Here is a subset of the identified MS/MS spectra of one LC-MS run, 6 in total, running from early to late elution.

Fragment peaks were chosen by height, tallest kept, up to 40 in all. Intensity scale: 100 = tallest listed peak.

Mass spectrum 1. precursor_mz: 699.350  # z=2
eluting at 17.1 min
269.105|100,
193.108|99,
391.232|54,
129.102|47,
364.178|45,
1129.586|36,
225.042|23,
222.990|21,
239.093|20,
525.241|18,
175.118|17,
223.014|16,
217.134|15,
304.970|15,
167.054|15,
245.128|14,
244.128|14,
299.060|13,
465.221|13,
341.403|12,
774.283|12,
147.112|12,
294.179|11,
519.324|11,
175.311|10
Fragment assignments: 129.10 is y1-H2O, 147.11 is y1, 217.13 is internal ML-CO, 244.13 is internal DK, 245.13 is internal ML, 269.11 is b2, 294.18 is y2, 364.18 is b3-H2O, 391.23 is y3, 465.22 is b4-H2O, 519.32 is y4, 1129.59 is y10
Best hit: HMLTHSGDKPFK
Match probability: 0.90

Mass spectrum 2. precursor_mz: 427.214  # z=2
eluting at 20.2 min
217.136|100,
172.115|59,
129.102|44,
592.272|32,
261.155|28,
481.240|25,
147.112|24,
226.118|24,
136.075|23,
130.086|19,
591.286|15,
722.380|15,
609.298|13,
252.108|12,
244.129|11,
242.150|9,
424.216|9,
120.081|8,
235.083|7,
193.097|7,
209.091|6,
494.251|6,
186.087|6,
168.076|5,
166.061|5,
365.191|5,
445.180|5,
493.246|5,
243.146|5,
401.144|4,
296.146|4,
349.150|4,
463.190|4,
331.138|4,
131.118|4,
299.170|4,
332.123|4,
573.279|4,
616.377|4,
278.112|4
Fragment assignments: 129.10 is y1-H2O, 130.09 is y1-NH3, 136.08 is imm. Y, 147.11 is y1, 186.09 is internal QG, 217.14 is a2, 242.15 is internal LQ, 243.15 is y2-H2O, 244.13 is y2-NH3, 261.16 is y2, 278.11 is internal YN, 299.17 is internal LQG, 349.15 is internal QGY, 424.22 is y3, 463.19 is internal QGYN, 481.24 is y4, 592.27 is y5-NH3, 609.30 is y5, 722.38 is y6
Best hit: MLQGYNK
Match probability: 0.99

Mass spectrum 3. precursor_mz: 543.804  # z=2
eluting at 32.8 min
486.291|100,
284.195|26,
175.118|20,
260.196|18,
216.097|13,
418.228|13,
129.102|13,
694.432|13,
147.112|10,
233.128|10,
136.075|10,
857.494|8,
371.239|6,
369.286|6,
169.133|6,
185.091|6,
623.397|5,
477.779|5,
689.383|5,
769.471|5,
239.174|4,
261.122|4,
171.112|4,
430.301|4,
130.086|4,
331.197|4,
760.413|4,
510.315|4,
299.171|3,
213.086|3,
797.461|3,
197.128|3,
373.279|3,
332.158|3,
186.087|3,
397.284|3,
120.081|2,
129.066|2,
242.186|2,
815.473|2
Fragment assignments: 136.08 is imm. Y, 169.13 is internal PV-CO, 175.12 is y1, 185.09 is a2, 197.13 is internal PV, 213.09 is b2, 233.13 is internal PY-CO, 261.12 is internal PY, 332.16 is internal PYA, 371.24 is y3, 477.78 is y8-NH3(2+), 486.29 is y8(2+), 510.32 is y4-NH3, 623.40 is y5-NH3, 694.43 is y6-NH3, 857.49 is y7-NH3
Best hit: DPYALRPVR
Match probability: 0.99

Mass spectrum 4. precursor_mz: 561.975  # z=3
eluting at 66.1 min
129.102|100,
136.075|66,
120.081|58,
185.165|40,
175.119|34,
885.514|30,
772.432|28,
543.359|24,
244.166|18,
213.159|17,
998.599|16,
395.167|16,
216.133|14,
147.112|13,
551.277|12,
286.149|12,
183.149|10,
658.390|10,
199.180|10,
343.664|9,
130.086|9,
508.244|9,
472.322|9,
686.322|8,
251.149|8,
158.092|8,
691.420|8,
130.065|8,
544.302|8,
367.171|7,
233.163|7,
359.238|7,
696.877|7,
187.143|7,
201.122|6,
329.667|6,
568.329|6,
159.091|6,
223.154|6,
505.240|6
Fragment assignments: 136.08 is imm. Y, 158.09 is y1-NH3, 175.12 is y1, 343.66 is b6(2+), 359.24 is y3, 395.17 is internal DAAH, 472.32 is y4, 543.36 is y5, 568.33 is y10(2+), 658.39 is y6, 686.32 is b6, 696.88 is y13(2+), 772.43 is y7, 885.51 is y8, 998.60 is y9
Best hit: YKDAAHLLNDALAIR
Match probability: 0.99

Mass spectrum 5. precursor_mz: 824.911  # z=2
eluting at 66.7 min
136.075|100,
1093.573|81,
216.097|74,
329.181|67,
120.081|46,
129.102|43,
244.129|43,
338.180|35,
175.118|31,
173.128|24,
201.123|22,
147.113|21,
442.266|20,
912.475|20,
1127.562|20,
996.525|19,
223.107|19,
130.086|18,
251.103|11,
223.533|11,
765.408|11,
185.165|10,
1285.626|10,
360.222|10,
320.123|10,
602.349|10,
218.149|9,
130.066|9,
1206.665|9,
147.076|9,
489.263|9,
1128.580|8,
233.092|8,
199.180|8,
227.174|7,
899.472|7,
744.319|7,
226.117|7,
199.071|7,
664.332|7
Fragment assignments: 120.08 is imm. F, 129.10 is y1-H2O, 130.09 is y1-NH3, 136.08 is imm. Y, 147.11 is y1, 173.13 is a2, 201.12 is b2, 218.15 is y2, 360.22 is y4, 489.26 is y5, 602.35 is y6, 765.41 is y7, 912.48 is y8, 1127.56 is y10, 1285.63 is y12
Best hit: LSYSASQFYLEAAAK
Match probability: 0.99

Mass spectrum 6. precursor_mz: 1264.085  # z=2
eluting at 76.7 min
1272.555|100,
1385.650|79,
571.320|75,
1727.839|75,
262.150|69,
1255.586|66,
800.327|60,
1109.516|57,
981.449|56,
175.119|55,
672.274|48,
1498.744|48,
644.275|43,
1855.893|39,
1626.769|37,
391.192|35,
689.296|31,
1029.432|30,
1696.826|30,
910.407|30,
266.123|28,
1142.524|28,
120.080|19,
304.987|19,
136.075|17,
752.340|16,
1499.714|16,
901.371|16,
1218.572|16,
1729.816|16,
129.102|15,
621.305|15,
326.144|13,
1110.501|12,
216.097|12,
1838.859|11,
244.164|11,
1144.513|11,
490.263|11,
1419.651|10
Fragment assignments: 120.08 is imm. F, 136.08 is imm. Y, 175.12 is y1, 216.10 is internal NT, 262.15 is y2, 266.12 is internal HQ, 391.19 is y3, 490.26 is y4, 621.31 is y5, 644.28 is a6, 672.27 is b6, 752.34 is y6, 800.33 is b7, 901.37 is b8, 910.41 is y8, 981.45 is y9, 1029.43 is b9, 1109.52 is y10, 1142.52 is b10, 1255.59 is b11, 1272.56 is y11, 1385.65 is y12, 1498.74 is y13, 1626.77 is y14, 1727.84 is y15, 1838.86 is y16-NH3, 1855.89 is y16
Best hit: GFNTDHQTQLLYQASAMMVESR
Match probability: 0.99

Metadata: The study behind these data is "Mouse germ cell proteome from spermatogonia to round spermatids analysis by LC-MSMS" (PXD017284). The biological material was derived from Mus musculus. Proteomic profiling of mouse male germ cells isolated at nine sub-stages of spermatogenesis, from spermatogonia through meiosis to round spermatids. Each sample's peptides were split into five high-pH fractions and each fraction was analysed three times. Recorded for this sample: material: male germ cells; fraction: fraction 4. Digestion was done with trypsin. Data were collected with HCD fragmentation on Q Exactive HF.